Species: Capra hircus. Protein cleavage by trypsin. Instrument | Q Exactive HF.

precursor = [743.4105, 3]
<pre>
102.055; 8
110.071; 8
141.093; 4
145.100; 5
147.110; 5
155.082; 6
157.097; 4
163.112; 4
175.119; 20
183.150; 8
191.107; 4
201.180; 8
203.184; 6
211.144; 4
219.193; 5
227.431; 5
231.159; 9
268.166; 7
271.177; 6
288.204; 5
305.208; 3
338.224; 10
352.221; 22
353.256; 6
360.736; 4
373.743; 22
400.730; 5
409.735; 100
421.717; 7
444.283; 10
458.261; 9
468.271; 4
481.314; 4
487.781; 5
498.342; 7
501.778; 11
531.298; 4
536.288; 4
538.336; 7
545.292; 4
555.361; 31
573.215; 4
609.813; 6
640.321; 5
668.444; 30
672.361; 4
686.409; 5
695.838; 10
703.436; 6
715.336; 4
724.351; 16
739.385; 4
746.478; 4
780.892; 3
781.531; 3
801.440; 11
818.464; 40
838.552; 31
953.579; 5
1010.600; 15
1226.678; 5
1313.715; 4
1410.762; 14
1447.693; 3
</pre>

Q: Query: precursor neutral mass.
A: A neutral mass of 2227.210 Da follows from (m/z − 1.00728) × 3.

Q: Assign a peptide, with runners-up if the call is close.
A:
  (itraq8)-RLEDPSSEGDGILGPIIR (confidence 0.99)

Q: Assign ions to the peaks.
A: imm E 102.055, internal GP 155.082, y1 175.119, internal PI-CO 183.150, internal PI 211.144, b1++ 231.159, internal LGP 268.166, y2-NH3 271.177, y2 288.204, b3++ 352.221, b4-H2O++ 400.730, b4++ 409.735, b5++ 458.261, y4-NH3 481.314, y4 498.342, b6++ 501.778, b7-H2O++ 536.288, y5-NH3 538.336, b7++ 545.292, y5 555.361, internal PSSEGD 573.215, b8++ 609.813, y6 668.444, b3-NH3 686.409, b10++ 695.838, b3 703.436, b11-H2O++ 715.336, b11++ 724.351, b12++ 780.892, y7 781.531, b4-NH3 801.440, b4 818.464, y8 838.552, y9 953.579, y10 1010.600, y12 1226.678, y13 1313.715, y14 1410.762, b11 1447.693